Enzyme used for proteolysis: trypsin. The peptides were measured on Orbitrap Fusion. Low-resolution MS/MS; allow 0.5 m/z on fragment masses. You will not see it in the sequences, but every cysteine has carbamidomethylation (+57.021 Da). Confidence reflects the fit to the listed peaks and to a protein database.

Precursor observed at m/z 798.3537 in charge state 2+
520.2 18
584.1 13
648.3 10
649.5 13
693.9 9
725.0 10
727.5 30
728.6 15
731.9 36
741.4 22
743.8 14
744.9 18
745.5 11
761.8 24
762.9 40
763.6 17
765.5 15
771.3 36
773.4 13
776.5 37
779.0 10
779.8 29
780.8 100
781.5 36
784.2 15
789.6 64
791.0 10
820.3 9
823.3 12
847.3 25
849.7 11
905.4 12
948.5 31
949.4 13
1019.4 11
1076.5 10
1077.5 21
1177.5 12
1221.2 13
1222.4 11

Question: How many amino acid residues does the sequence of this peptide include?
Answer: Number of residues: 16.

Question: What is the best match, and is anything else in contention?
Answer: AAM[Oxidation]ETGATAQSDAEAR
Conf.: secure

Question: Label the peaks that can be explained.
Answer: 776.5: y7; 847.3: y8; 948.5: y9; 1019.4: y10; 1076.5: y11; 1177.5: y12; 727.5: y14++; 762.9: y15++; 520.2: b5; 820.3: b9; 648.3: y6 or b7; 789.6: precursor-H2O++; 949.4: y9 isotope

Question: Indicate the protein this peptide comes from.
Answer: DUF1995 domain-containing protein (KP509_04G069900, A0A8T2V0B2), residues 60 to 75.

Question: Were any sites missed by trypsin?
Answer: None present.

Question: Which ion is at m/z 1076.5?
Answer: m/z 1076.5 is due to y11, that is, the last 11 residues (GATAQSDAEAR), charge 1+.